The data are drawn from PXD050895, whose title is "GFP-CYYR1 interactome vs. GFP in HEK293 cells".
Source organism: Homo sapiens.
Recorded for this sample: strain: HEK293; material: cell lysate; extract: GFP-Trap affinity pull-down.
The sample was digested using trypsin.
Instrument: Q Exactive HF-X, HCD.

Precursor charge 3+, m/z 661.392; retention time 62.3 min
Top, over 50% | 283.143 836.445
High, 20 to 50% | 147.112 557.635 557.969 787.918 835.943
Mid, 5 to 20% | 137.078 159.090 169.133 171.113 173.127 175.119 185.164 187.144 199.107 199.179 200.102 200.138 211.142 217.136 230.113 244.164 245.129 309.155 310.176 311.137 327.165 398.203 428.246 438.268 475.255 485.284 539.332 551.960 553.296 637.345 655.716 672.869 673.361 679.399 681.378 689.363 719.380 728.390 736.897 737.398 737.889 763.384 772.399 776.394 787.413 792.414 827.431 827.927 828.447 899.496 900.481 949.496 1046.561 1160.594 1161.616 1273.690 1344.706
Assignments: 175.119 is y1 +R; 539.332 is y5; 949.496 is y9; 475.255 is y9++; 737.398 is y7-H2O; 655.716 is p-NH3+++
Interpretation: RGGGLRLPLLPPESPGPLR - 60%
Precursor neutral mass: 1981.154 Da
Apparently also in the isolation window: YFPTQALNFAFKDKYK, charge 3, m/z 661.01; its peaks: 147.112 is y1; 310.176 is y2; 311.137 is b2; 438.268 is y3; 553.296 is y4; 899.496 is y7; 1046.561 is y8; 1273.690 is y10